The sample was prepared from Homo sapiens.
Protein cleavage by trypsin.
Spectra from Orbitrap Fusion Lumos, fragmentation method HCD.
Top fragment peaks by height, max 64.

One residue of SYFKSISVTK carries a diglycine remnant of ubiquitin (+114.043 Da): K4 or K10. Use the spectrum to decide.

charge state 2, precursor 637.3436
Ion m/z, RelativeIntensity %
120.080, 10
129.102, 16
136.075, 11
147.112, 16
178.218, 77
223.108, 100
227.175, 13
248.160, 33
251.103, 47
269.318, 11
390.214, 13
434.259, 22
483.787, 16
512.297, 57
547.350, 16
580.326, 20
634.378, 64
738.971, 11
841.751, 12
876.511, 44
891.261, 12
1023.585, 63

With the modification on K4 there is a fit to y(2) at 248.160, y(4) at 434.259 and y(6) at 634.378; with it on K10 there is not. The peptide is SYFK(gg)SISVTK; the site is K4.

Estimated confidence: 0.99
Interpreted peaks: 120.080 -> immonium F | 129.102 -> y(1)-18 | 136.075 -> immonium Y | 147.112 -> y(1) | 223.108 -> a(2) | 248.160 -> y(2) | 251.103 -> b(2) | 390.214 -> FK(gg) internal | 434.259 -> y(4) | 512.297 -> y(8)^2+ | 547.350 -> y(5) | 634.378 -> y(6) | 876.511 -> y(7) | 1023.585 -> y(8)